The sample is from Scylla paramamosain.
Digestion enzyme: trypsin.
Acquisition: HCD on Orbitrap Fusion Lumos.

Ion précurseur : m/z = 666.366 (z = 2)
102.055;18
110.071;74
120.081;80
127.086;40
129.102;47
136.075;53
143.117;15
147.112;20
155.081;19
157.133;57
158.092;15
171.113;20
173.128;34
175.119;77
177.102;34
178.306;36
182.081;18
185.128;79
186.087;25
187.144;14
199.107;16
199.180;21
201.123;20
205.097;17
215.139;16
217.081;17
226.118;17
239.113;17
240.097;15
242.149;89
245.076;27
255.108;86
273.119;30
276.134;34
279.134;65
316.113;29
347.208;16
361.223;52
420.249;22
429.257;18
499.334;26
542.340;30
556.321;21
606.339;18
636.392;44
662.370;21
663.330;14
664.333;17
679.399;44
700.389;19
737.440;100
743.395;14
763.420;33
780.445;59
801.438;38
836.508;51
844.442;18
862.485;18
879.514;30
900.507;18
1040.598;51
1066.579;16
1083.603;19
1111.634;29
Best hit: IAGFVTHLM[+15.9949]K[+43.0058]R (55%); else other (45%)
Peak annotations: 175.119 (y1) | 606.339 (y4) | 743.395 (y5) | 844.442 (y6) | 185.128 (b2) | 242.149 (b3) | 158.092 (y1-NH3) | 429.257 (y3-CH4SO) | 542.340 (y4-CH4SO) | 679.399 (y5-CH4SO) | 780.445 (y6-CH4SO) | 879.514 (y7-CH4SO) | 1083.603 (y9-CH4SO) | 157.133 (a2) | 276.134 (internal AGF) | 110.071 (immonium H) | 120.081 (immonium F)